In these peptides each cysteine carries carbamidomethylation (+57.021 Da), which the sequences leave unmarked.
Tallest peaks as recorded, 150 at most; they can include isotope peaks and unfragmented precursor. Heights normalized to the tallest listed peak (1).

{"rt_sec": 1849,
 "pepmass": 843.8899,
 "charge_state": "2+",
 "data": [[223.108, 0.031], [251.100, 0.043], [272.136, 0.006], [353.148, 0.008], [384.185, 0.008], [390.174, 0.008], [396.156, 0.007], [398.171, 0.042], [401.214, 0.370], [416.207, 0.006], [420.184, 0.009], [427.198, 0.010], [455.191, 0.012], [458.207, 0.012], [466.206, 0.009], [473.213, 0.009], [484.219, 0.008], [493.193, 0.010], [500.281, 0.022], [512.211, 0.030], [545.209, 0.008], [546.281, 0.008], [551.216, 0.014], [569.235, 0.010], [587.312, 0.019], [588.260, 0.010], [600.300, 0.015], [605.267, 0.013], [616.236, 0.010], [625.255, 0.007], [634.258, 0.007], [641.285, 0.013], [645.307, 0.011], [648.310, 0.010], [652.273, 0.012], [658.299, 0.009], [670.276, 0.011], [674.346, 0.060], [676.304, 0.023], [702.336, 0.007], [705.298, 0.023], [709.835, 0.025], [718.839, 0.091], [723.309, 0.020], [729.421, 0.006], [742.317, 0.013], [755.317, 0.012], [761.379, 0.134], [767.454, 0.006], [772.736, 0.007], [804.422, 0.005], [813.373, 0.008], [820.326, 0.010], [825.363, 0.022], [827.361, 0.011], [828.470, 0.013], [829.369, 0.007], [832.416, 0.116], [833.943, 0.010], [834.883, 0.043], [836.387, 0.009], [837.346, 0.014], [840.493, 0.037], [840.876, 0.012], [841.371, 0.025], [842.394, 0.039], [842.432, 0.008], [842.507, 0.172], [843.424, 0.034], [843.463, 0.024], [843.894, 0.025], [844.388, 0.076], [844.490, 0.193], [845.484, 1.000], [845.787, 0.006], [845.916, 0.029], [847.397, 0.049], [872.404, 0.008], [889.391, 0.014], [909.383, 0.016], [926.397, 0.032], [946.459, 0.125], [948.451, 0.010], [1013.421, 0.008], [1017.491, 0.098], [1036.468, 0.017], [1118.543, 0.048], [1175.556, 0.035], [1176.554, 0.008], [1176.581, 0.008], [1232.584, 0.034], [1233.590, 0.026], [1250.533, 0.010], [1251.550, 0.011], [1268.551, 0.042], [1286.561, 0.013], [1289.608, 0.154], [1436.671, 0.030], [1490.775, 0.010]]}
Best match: SYFGGGTANASSSVPER
How sure: 99%
Could also be: none
Theoretical neutral mass: 1685.7645 Da | Precursor error: +0.4 ppm | Cleavages seen: 13 of 16 | Precursor neutral mass: 1685.765 Da | Peptide ends: one end was not made by the enzyme
Peak identities: 223.108 (a2) | 251.100 (b2) | 384.185 (y3-NH3) | 398.171 (b3) | 401.214 (y3) | 427.198 (a4) | 455.191 (b4) | 484.219 (a5) | 500.281 (y4) | 512.211 (b5) | 551.216 (b6-H2O) | 569.235 (b6) | 587.312 (y5) | 645.307 (y14++) | 652.273 (b7-H2O) | 670.276 (b7) | 674.346 (y6) | 709.835 (y15-H2O++) | 718.839 (y15++) | 723.309 (b8-H2O) | 761.379 (y7) | 832.416 (y8) | 834.883 (p-H2O++) | 837.346 (b9-H2O) | 926.397 (b10) | 946.459 (y9) | 1013.421 (b11) | 1017.491 (y10) | 1118.543 (y11) | 1175.556 (y12) | 1176.554 (y12 13C) | 1232.584 (y13) | 1233.590 (y13 13C) | 1268.551 (b14-H2O) | 1286.561 (b14) | 1289.608 (y14) | 1436.671 (y15)

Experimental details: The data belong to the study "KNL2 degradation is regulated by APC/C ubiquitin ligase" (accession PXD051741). The sample is from Arabidopsis thaliana. The study asks how the kinetochore protein KNL2 is degraded in Arabidopsis and tests the role of the APC/C ubiquitin ligase. Tagged KNL2 was affinity-purified from Arabidopsis suspension cells, and the co-purified proteins were identified by gel-based LC-MS/MS to find interaction partners, including ubiquitin-pathway proteins. The sample: extract: IgG bead affinity purification, in-gel tryptic digest. Protease for the digest: trypsin. The instrument was maXis.